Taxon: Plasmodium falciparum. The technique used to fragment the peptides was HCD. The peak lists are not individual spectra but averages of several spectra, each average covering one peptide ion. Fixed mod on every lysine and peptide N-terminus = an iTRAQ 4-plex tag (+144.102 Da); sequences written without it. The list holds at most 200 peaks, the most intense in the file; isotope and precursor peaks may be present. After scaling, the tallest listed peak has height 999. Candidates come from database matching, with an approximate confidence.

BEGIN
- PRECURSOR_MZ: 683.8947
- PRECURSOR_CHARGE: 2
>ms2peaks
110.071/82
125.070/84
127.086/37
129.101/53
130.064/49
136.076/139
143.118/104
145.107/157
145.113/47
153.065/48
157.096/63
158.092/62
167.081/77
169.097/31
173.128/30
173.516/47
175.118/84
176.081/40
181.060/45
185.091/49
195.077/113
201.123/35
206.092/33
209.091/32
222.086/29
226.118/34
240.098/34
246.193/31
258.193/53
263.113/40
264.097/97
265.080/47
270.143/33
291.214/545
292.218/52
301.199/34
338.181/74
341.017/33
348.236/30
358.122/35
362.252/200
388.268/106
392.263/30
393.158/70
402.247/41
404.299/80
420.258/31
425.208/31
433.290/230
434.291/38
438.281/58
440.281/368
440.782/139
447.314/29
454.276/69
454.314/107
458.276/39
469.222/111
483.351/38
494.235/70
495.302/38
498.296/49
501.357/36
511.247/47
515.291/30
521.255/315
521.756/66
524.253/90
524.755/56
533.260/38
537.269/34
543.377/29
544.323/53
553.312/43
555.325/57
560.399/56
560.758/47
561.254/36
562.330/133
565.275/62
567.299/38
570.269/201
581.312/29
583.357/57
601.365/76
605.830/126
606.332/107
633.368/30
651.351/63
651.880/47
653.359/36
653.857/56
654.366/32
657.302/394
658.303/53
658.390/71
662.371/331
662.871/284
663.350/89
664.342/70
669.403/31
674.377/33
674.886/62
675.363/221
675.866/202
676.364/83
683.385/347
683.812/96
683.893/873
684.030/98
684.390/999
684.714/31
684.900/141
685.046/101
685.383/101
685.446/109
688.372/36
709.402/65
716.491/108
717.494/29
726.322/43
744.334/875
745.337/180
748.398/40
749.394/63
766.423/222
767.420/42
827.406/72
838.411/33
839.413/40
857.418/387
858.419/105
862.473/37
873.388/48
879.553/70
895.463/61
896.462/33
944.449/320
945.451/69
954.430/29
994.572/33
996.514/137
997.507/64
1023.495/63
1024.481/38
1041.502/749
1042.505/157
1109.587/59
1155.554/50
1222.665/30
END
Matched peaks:
mz,ion
291.214,y1 +K
362.252,y2 +A
433.290,y3 +A
562.330,y4 +E
709.402,y5 +F
766.423,y6 +G
895.463,y7 +E
996.514,y8 +T
1109.587,y9 +I
258.193,b1 +I
601.365,b4 +ITE
658.390,b5 +G
544.323,y4-H2O
748.398,y6-H2O
749.394,y6-NH3
454.314,b3-H2O
583.357,b4-H2O
674.886,precursor-H2O++
683.893,precursor++
145.107,intact tag
292.218,y1 isotope
434.291,y3 isotope
684.390,precursor++ isotope
684.900,precursor++ 2nd isotope
767.420,y6 isotope
896.462,y7 isotope
997.507,y8 isotope
Candidate sequences:
  IITEGFEAAK: almost certain
Chemical formula: C57[13C]6H103N13[15N]2O18